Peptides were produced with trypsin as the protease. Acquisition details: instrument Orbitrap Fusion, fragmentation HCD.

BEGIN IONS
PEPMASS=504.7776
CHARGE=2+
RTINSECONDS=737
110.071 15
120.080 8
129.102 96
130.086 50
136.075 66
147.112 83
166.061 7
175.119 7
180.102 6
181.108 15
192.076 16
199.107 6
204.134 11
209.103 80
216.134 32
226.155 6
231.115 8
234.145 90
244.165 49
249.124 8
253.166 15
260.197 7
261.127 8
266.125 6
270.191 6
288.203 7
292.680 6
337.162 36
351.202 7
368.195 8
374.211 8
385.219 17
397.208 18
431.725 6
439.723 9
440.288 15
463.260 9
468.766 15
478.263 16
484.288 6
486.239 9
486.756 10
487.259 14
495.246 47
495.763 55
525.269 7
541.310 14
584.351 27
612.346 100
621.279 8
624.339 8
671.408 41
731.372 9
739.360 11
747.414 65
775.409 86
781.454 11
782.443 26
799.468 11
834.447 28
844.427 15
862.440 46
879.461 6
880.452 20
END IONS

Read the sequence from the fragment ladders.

The neutral mass is 1007.541 Da for the 2+ precursor at m/z 504.7776.

y ladder as read from the C-terminus, with water plus a proton (19.018) as the base:
y1 147.112: +128.094 = K
y2 234.145: +87.033 = S
y3 397.208: +163.063 = Y
y? 525.269: +128.061 = possibly Q, or A + G (order not shown)
y? 624.339: +99.070 = V
y? 739.360: +115.021 = D
The last y ion falls 269.19 short of MH+, which corresponds to possibly L/I + R (order not shown)

b fragments, read from the N-terminus, starting with one proton (1.007):
b2 270.191: +269.184 = possibly L/I + R (order not shown)
b3 385.219: +115.028 = D
b4 484.288: +99.069 = V
b5 541.310: +57.022 = G
b6 612.346: +71.036 = A
b7 775.409: +163.063 = Y
b8 862.440: +87.031 = S
Spacing between the final b ion and MH+ minus water: 128.10 = K

Together the steps give <gap 269.184>DVGAYSK, with each open stretch written as its mass.

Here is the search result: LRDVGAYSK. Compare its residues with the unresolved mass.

- LR: calculated 269.185, observed 269.184
The whole peptide comes to 1007.540 Da, against 1007.541 measured.

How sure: 99%
Ions assigned: {"y1": 147.112, "y2": 234.145, "y3": 397.208, "y5": 525.269, "y6": 624.339, "y7": 739.360, "b2": 270.191, "b3": 385.219, "b4": 484.288, "b5": 541.310, "b6": 612.346, "b7": 775.409, "b8": 862.440, "b8(2+)": 431.725, "y1-H2O": 129.102, "y1-NH3": 130.086, "y2-H2O": 216.134, "y8-NH3(2+)": 439.723, "b2-NH3": 253.166, "b3-NH3": 368.195, "b8-H2O": 844.427, "a6": 584.351, "a7": 747.414, "a8": 834.447, "Y immonium": 136.075}